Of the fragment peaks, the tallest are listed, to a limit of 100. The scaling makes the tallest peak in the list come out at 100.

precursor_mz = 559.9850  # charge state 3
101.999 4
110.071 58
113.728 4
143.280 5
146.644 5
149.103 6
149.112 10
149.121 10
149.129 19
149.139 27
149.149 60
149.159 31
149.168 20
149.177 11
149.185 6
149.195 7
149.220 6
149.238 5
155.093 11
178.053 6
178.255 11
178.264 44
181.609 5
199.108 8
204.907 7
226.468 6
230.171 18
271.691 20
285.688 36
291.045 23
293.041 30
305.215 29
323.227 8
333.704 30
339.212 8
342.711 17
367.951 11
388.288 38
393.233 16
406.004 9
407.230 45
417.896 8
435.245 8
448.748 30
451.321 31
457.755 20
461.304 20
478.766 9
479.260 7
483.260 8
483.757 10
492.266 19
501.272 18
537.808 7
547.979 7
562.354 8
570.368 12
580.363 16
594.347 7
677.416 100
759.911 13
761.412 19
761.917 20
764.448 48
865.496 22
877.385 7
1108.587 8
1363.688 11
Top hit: HK(+304.21)NETSPEK(+304.21)
Probability: 0.99
Alternative assignments: none found
Modifications: a TMTpro tag on K2 and a TMTpro tag on K9 | Molecular formula: C60[13C]14H122N16[15N]4O23 | Calculated monoisotopic mass: 1676.9343 Da | Precursor mass error: -0.7 ppm | From protein: Complex III assembly factor LYRM7 (Lyrm7, Q9DA03) | Location: 43-51 | Protein's organism: Mus musculus | Neutral mass: 1676.933 Da | Order taken from the database: H1-K2
Fragment matches:
| m/z | ion |
|---|---|
| 110.071 | H immonium |
| 285.688 | b2++ |
| 305.215 | whole tag |
| 333.704 | b3-H2O++ |
| 339.212 | y3++ |
| 342.711 | b3++ |
| 407.230 | b4++ |
| 448.748 | b5-H2O++ |
| 451.321 | y1 |
| 457.755 | b5++ |
| 492.266 | b6-H2O++ |
| 501.272 | b6++ |
| 562.354 | y2-H2O |
| 570.368 | b2 |
| 580.363 | y2 |
| 677.416 | y3 |
| 764.448 | y4 |
| 865.496 | y5 |
| 1108.587 | y7 |

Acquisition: The sample material stems from Mus musculus. The sample: material: heart. Digestion was done with trypsin. Mass spectrometer: Orbitrap Fusion Lumos. Fragmentation method: HCD.